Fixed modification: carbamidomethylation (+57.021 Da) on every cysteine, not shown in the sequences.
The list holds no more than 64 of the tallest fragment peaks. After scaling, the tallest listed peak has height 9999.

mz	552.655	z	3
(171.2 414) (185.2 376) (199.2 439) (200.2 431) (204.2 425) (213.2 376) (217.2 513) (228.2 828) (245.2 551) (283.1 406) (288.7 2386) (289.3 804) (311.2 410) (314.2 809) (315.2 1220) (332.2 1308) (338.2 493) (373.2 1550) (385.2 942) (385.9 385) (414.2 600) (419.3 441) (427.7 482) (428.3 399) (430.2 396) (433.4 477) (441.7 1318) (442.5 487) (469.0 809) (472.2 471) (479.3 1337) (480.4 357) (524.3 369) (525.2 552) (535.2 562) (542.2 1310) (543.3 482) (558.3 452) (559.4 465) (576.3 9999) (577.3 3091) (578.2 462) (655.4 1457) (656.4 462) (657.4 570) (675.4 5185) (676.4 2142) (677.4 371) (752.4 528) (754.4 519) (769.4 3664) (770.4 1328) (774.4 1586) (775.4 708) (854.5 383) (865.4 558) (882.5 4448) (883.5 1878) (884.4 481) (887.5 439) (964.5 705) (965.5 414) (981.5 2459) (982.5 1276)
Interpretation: KVGEQLNLVVPFQGK
Match confidence: near certain
Mods: none
Elemental formula: C76H126N20O21
Calculated monoisotopic mass: 1654.9406 Da
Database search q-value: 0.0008
From protein: Myosin-binding protein C, fast-type (MYBPC2, Q14324)
Location: 853-867
Order not fixed by the main ion series: K1-V2, G3-E4, G14-K15
What each peak is: 204.2 y2; 228.2 b2; 288.7 y5^2; 314.2 y3-H2O; 315.2 y3-NH3; 332.2 y3; 338.2 y6^2; 385.2 b7^2; 414.2 b4; 441.7 b8^2; 479.3 y4; 480.4 y4+i; 524.3 b5-H2O; 525.2 b5-NH3; 542.2 b5; 543.3 b5+i; 576.3 y5; 577.3 y5+i; 655.4 b6; 656.4 b6+i; 657.4 y6-H2O; 675.4 y6; 676.4 y6+i; 752.4 b7-NH3; 769.4 b7; 770.4 b7+i; 774.4 y7; 775.4 y7+i; 882.5 b8; 883.5 b8+i; 887.5 y8; 964.5 b9-NH3; 965.5 b9-NH3+i; 981.5 b9; 982.5 b9+i

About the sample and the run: Sample from Homo sapiens. Experimental condition: material: skeletal muscle biopsy; clinical group: healthy (no neuromuscular disorder); extract: whole tissue protein lysate, tryptic digest. Enzymatic digestion was performed using trypsin. The spectra come from Orbitrap Fusion Lumos, and fragmentation was by HCD. Fragments were measured at unit resolution, so match them within 0.5 m/z.